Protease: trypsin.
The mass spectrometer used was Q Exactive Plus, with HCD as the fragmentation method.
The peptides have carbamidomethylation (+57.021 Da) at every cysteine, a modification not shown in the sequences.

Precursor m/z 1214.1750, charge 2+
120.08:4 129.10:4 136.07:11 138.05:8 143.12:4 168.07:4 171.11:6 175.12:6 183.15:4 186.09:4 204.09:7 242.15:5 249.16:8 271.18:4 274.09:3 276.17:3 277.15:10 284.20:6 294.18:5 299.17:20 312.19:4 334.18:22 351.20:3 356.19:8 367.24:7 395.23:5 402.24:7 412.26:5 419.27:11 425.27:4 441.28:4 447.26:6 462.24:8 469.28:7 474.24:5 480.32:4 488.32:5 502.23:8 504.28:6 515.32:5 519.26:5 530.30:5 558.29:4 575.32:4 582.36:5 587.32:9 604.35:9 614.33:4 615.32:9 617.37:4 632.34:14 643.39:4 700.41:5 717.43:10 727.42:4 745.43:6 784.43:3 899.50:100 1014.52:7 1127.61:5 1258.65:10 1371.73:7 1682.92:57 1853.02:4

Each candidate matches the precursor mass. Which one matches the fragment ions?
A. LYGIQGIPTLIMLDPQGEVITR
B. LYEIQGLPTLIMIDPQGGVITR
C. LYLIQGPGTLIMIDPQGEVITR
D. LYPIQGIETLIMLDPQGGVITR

Answer: A
In terms of matched b and y ions, the counts are 16 for A, 4 for B, 10 for C and 4 for D.

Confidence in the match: 99%
Interpreted peaks: {"136.07": "Y immonium", "171.11": "internal GI", "175.12": "y1", "186.09": "internal QG", "242.15": "internal IQ", "249.16": "a2", "276.17": "y2", "277.15": "b2", "294.18": "internal IPT-H2O", "299.17": "internal GIQ", "312.19": "internal IPT", "334.18": "b3", "356.19": "internal GIQG", "412.26": "internal IQGI", "419.27": "a4", "447.26": "b4", "462.24": "internal YGIQ", "488.32": "y4", "558.29": "b5-NH3", "575.32": "b5", "604.35": "a6", "614.33": "b6-H2O", "615.32": "b6-NH3", "632.34": "b6", "717.43": "a7", "727.42": "b7-H2O", "745.43": "b7", "784.43": "y7-H2O", "899.50": "y8", "1014.52": "y9", "1127.61": "y10", "1258.65": "y11", "1371.73": "y12", "1682.92": "y15", "1853.02": "y17"}